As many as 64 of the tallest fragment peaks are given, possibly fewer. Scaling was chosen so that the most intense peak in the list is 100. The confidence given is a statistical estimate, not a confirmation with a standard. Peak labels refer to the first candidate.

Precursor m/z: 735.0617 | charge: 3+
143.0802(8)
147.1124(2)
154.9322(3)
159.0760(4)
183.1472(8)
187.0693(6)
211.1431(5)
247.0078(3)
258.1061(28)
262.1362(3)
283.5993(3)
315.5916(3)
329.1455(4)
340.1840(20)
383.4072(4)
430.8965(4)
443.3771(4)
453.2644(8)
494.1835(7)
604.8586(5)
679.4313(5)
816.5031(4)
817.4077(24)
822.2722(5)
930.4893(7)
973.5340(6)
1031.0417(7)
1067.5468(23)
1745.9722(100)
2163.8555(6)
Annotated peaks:
y1: 147.11
y2: 262.14
y4: 494.18
y7: 817.41
y8: 930.49
y9: 1067.55
y15: 1745.97
y17++: 973.53
y18++: 1031.04
b2: 143.08
b3: 258.11
b4: 329.15
int(AD-CO): 159.08
int(PL-CO): 183.15
int(AD): 187.07
int(PL): 211.14
int(EPL): 340.18
int(PLEI): 453.26
int(PLEIIL): 679.43
Top hit: AADAEPLEIILHLPLLCEDK (near certain)
Mods: none | Molecular formula: C99H163N23O31S | Error: +1.2 ppm | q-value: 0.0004 | Protein match: NHP2-like protein 1 (SNU13, P55769) | Observed mass: 2202.163 Da | Order not shown by the fragments: P6-L11, P14-L16, C17-E18

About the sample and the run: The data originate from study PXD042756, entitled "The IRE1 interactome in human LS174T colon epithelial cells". Sample source (organism): Homo sapiens. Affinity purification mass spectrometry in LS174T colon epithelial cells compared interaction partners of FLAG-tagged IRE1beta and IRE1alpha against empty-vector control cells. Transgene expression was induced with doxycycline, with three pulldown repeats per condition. Protease: trypsin. For these measurements the instrument was Q Exactive. The peak lists were processed by MaxQuant, which moves fragments of known charge to their 1+ m/z.